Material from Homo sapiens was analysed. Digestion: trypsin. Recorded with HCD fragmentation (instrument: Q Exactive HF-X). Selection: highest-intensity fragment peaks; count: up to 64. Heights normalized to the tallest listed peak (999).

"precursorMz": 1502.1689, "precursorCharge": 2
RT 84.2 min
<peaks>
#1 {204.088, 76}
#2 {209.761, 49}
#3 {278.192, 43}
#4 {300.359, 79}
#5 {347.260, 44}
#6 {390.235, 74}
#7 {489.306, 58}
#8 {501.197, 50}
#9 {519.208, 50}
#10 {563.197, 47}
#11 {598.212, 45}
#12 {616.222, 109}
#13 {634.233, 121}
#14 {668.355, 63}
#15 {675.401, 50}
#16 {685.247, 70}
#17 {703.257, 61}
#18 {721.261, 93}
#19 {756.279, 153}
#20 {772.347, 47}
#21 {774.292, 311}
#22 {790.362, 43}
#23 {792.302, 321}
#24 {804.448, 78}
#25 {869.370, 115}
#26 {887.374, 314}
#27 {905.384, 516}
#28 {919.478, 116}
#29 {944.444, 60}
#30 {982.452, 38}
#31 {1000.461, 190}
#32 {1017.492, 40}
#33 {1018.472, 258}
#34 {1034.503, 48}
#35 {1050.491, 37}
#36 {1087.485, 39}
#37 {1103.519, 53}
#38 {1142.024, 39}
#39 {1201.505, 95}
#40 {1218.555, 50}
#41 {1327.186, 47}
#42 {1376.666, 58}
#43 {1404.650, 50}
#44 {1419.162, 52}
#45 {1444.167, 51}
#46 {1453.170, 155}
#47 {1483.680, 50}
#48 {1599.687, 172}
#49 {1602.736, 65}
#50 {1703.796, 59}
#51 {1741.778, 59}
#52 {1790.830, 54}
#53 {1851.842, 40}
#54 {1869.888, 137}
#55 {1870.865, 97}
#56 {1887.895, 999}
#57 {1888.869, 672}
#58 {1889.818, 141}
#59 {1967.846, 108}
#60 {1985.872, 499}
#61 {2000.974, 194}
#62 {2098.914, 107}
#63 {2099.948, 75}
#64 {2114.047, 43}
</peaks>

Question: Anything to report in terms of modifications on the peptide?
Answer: Yes, it is modified: phosphorylation on S20.

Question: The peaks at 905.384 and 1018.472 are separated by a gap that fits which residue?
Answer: The interval measures 113.088 and matches leucine or isoleucine (L/I), residue mass 113.084.

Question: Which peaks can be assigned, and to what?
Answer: y3+ = 390.24; y4+ = 489.31; b6+ = 563.20; b7-H2O+ = 616.22; b7+ = 634.23; y6+ = 675.40; b8-H2O+ = 703.26; b8+ = 721.26; b9-H2O+ = 774.29; b9+ = 792.30; y7+ = 804.45; b10-H2O+ = 887.37; b10+ = 905.38; y8+ = 919.48; y18-H3PO4++ = 944.44; b11-H2O+ = 1000.46; y9-NH3+ = 1017.49; b11+ = 1018.47; y9+ = 1034.50; y10-H3PO4+ = 1103.52; y21++ = 1142.02; y10+ = 1201.51; y11-H3PO4+ = 1218.56; a15+ = 1376.67; b15+ = 1404.65; prec-H3PO4++ = 1453.17; b16-H2O+ = 1483.68; y14+ = 1599.69; y15-H3PO4+ = 1602.74; y16-H3PO4+ = 1703.80; y17-H3PO4+ = 1790.83; y18-H3PO4+ = 1887.90; y18-H2O+ = 1967.85; y18+ = 1985.87; y19-H3PO4+ = 2000.97; y19+ = 2098.91; y20-H3PO4+ = 2114.05

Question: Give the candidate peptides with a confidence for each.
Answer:
#1 DSGSDTASAIIPSTTPSVDS(ph)DDESVVKDK [0.99]

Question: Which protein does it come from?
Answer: Rab11 family-interacting protein 1 (RAB11FIP1, Q6WKZ4), residues 183 to 211.

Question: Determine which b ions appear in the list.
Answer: b6, b7, b8, b9, b10, b11 and b15.

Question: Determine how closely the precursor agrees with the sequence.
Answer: The error is +3.4 ppm, given a calculated m/z of 1502.1637.

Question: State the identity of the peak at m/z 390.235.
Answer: The peak at m/z 390.235 is y3+: the last 3 residues (KDK), charge 1+.